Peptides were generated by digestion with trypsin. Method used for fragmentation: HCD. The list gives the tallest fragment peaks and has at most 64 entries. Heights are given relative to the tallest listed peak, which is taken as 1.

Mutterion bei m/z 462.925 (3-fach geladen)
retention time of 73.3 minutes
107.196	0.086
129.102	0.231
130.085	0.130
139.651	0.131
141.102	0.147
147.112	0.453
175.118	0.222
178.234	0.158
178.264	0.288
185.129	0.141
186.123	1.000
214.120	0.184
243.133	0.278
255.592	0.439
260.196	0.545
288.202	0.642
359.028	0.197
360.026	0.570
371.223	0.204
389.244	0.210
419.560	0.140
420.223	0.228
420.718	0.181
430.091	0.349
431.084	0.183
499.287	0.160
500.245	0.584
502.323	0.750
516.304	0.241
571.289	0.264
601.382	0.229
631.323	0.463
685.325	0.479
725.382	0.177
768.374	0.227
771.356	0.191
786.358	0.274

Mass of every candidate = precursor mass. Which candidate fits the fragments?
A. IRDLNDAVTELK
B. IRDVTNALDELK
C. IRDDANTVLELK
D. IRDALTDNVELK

It is C, IRDDANTVLELK. Matched b and y ions per candidate: 3 for A, 3 for B, 9 for C and 3 for D.

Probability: 99%
Identified fragments: 147.112 y1, 260.196 y2, 389.244 y3, 502.323 y4, 601.382 y5, 500.245 b4, 571.289 b5, 685.325 b6, 786.358 b7, 129.102 y1-H2O, 130.085 y1-NH3, 371.223 y3-H2O, 768.374 b7-H2O